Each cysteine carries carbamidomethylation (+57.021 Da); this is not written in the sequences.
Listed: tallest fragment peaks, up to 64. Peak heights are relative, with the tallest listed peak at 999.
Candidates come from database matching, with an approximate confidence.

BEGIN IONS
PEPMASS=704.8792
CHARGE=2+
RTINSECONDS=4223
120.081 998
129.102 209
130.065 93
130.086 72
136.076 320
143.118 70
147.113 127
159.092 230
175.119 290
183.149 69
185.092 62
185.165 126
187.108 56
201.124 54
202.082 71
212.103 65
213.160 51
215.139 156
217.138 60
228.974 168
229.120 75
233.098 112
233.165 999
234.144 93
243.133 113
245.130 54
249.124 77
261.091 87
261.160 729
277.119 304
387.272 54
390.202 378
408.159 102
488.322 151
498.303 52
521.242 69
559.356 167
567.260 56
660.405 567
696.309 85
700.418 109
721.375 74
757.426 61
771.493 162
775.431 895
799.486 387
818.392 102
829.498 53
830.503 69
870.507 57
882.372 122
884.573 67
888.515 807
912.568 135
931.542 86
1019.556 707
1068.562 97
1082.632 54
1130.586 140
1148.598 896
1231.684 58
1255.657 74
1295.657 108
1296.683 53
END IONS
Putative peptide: LFEMLDTATLVR [99%]
Mods: none | Molecular formula: C63H105N15O19S | Explained intensity: 71% | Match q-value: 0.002
Annotation:
120.081	imm. F
175.119	y1
185.165	int. LV-CO
201.124	int. LD-CO
213.160	int. LV
215.139	int. TL
217.138	int. ML-CO
229.120	int. LD
233.165	a2
245.130	int. ML
249.124	int. FE-CO
261.091	int. EM
261.160	b2
277.119	int. FE
387.272	y3
390.202	b3
408.159	int. FEM
488.322	y4
521.242	b4
559.356	y5
660.405	y6
757.426	y7-H2O
775.431	y7
870.507	y8-H2O
888.515	y8
1019.556	y9
1130.586	y10-H2O
1148.598	y10
1295.657	y11

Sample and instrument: Digest: trypsin. The mass spectrometer used was Orbitrap Exploris 480, with HCD as the fragmentation method.